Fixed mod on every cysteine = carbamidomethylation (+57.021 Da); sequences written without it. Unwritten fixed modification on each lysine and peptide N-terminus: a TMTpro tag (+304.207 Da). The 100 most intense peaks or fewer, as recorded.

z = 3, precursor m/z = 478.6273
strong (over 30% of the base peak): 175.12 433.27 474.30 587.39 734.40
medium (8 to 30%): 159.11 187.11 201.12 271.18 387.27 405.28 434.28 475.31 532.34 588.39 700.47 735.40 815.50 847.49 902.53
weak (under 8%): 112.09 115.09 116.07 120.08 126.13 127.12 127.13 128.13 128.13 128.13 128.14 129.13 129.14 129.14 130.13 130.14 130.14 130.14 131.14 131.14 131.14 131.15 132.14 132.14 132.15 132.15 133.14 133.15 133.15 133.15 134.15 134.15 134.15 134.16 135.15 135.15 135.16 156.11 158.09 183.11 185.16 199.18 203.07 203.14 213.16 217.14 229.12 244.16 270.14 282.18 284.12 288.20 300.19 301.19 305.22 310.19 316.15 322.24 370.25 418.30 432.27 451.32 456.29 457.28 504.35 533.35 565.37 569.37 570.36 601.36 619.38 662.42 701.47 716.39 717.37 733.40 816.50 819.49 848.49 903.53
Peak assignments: y1 at 175.12, y2 at 288.20, y3 at 387.27, y4 at 474.30, y5 at 587.39, y6 at 700.47, y7 at 815.50, y8 at 902.53, b1 at 433.27, b2 at 532.34, b3 at 619.38, b4 at 734.40, b5 at 847.49, y1-NH3 at 158.09, y2-NH3 at 271.18, y3-NH3 at 370.25, y4-H2O at 456.29, y4-NH3 at 457.28, y5-H2O at 569.37, y5-NH3 at 570.36, b3-H2O at 601.36, b4-H2O at 716.39, b4-NH3 at 717.37, a1 at 405.28, a2 at 504.35, a5 at 819.49, internal VS-CO at 159.11, internal IS-H2O at 183.11, internal VL-CO at 185.16, internal VS at 187.11, internal IS at 201.12, internal SD at 203.07, internal VL at 213.16, internal DL at 229.12, internal ISV-H2O at 282.18, internal ISV at 300.19, internal SDL at 316.15, imm R-NH3 at 112.09, intact tag at 305.22, reporter at 126.13, reporter at 127.12, reporter at 127.13, reporter at 128.13, reporter at 128.13, reporter at 128.13, reporter at 128.14, reporter at 129.13, reporter at 129.14, reporter at 129.14, reporter at 130.13, reporter at 130.14, reporter at 130.14, reporter at 130.14, reporter at 131.14, reporter at 131.14, reporter at 131.14, reporter at 131.15, reporter at 132.14, reporter at 132.14, reporter at 132.15, reporter at 132.15, reporter at 133.14, reporter at 133.15, reporter at 133.15, reporter at 133.15, reporter at 134.15, reporter at 134.15, reporter at 134.15, reporter at 134.16, reporter at 135.15, reporter at 135.15, reporter at 135.16, b1 isotope at 434.28, y4 isotope at 475.31, b2 isotope at 533.35, y5 isotope at 588.39, y6 isotope at 701.47, b4 isotope at 735.40, y7 isotope at 816.50, b5 isotope at 848.49, y8 isotope at 903.53
Match: QVSDLISVLR
Posterior probability: 99%
Modifications: only the fixed ones | Calculated monoisotopic mass: 1432.8574 Da | Matched intensity: 92% | Cleavages seen: 9 of 9 | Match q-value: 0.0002 | Source protein: Probable ATP-dependent RNA helicase DDX5 (DDX5, P17844) | Organism: Homo sapiens | Neutral mass: 1432.860 Da

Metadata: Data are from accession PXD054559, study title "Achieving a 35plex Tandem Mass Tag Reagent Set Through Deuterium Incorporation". The sample under study is from Homo sapiens. Recorded for this sample: material: cells. Cleaved with trypsin. Fragmentation technique: HCD.